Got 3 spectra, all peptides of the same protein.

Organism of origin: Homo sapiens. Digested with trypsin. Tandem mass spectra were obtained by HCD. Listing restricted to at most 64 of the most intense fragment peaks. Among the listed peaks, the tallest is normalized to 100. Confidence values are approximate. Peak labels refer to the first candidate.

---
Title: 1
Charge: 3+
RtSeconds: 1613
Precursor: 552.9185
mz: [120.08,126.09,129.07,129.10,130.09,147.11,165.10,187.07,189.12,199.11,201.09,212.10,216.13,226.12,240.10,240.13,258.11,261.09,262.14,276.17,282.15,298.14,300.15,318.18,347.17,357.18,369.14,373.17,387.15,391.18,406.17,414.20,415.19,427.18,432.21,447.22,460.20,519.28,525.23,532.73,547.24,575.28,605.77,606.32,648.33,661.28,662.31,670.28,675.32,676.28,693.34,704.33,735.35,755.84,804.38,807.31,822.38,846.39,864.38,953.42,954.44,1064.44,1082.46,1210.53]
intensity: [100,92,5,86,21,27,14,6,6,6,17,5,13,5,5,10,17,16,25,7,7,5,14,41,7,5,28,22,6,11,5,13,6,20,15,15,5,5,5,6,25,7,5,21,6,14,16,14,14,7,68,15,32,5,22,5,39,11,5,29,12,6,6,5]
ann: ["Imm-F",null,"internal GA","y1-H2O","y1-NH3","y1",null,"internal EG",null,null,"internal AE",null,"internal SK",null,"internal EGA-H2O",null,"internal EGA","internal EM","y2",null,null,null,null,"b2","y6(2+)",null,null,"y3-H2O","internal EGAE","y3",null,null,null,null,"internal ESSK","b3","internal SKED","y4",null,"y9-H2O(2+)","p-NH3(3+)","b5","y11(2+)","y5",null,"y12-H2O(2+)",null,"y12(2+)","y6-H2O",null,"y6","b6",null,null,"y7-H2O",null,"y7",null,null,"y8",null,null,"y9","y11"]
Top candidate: (ac)-FKEGAEMESSKEDK [99%]

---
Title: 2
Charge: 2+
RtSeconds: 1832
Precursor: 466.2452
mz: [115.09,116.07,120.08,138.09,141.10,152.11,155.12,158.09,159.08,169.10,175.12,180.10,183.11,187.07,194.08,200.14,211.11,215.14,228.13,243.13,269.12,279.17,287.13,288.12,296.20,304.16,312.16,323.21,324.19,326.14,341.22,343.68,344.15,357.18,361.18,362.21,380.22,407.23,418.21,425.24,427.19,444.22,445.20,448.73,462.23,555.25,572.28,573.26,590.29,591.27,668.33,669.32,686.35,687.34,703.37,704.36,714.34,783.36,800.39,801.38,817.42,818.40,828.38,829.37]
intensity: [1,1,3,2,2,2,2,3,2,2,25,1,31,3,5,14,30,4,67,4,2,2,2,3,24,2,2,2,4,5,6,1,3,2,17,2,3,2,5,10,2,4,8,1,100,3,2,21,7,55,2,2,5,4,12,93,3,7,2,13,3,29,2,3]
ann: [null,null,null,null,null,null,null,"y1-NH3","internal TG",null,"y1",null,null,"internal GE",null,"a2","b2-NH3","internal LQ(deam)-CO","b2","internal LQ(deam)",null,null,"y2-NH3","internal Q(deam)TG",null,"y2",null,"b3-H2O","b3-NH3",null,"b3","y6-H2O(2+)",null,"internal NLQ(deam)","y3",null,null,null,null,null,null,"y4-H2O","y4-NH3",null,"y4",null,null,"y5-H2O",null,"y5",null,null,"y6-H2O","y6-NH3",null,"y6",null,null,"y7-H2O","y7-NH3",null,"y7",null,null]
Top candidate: LNLQ(deam)TGER [99%]

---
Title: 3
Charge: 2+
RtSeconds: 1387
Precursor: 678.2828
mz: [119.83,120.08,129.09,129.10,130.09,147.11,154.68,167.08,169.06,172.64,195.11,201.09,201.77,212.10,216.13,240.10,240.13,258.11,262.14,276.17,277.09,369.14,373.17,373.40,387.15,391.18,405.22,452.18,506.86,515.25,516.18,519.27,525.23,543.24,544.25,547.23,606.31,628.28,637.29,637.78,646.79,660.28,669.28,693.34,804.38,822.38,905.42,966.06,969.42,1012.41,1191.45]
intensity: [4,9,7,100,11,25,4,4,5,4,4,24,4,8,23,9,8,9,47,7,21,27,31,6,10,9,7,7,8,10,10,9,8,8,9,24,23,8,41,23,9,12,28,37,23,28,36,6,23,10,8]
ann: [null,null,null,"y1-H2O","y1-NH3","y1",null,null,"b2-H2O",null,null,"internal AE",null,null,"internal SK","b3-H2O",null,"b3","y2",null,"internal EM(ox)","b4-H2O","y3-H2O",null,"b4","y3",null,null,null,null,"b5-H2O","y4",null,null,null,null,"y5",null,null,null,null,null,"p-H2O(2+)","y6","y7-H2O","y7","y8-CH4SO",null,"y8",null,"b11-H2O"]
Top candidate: EGAEM(ox)ESSKEDK [99%]

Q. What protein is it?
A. Nucleotide exchange factor SIL1 (SIL1, Q9H173).

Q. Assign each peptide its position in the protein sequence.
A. LNLQTGER (93-100), FKEGAEMESSKEDK (138-151), EGAEMESSKEDK (140-151).

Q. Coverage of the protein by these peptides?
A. Together they cover 22 out of 461 residues (5%).